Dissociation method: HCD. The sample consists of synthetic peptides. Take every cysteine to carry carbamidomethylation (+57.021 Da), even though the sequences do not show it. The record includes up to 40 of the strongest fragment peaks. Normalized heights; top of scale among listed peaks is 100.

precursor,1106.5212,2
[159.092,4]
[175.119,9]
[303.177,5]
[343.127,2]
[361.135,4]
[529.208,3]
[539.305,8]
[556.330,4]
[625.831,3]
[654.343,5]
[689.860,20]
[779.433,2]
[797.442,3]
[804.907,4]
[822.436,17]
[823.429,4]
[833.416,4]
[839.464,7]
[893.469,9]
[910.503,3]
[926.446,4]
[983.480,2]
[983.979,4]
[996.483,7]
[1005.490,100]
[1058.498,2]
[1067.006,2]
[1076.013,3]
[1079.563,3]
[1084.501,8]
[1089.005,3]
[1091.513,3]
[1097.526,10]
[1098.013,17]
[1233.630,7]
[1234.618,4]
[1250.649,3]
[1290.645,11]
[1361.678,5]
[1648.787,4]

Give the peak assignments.
159.09,imm. W
175.12,y1
303.18,y3
343.13,b4-H2O
361.14,b4
529.21,b5-H2O
539.31,y5-NH3
556.33,y5
625.83,y11^2
654.34,y12^2
689.86,y13^2
804.91,y15^2
822.44,y7-NH3
833.42,y16^2
839.46,y7
893.47,y8-NH3
910.50,y8
996.48,y19-H2O^2
1005.49,y19^2
1079.56,y9-NH3
1098.01,precursor-NH3^2
1233.63,y11-NH3
1250.65,y11
1290.65,y12-NH3
1361.68,y13-NH3
1648.79,y16-NH3

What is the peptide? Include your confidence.
SDGTWGTEAGPGWAPWPRGAR - 0.99